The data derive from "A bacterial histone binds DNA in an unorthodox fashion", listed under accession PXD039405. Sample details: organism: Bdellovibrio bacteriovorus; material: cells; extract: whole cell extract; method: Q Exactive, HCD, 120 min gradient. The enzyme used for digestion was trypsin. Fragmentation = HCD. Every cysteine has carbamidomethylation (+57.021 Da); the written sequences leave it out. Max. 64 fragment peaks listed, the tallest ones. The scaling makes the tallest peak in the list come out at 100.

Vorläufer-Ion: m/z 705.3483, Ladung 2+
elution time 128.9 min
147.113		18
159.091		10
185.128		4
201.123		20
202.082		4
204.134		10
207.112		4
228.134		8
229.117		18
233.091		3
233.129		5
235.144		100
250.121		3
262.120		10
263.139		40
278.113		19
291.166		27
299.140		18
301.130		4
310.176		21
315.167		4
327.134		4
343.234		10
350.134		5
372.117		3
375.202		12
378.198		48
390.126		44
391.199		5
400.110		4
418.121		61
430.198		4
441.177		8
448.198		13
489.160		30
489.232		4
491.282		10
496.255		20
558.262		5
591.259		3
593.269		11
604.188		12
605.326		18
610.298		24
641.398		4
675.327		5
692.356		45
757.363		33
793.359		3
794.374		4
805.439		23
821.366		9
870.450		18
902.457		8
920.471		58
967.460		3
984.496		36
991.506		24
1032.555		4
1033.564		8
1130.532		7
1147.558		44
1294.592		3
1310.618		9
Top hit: VYYNLFNWYK
How sure: very strong
Other candidates: none found
Modifications: none | Monoisotopic mass: 1408.6816 Da | Mass error: +0.3 ppm | Intensity explained: 41% | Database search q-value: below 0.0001 | Residues whose order the peaks leave open: none
Fragment ions: y1 (147.11), y2 (310.18), y3 (496.26), y4 (610.30), y5 (757.36), y6 (870.45), y7 (984.50), y8 (1147.56), y9 (1310.62), b2 (263.14), y4-NH3 (593.27), y7-NH3 (967.46), y8-NH3 (1130.53), a2 (235.14), int NLF (375.20), int YNL (391.20), int YYN (441.18), int FNW (448.20), W immonium (159.09)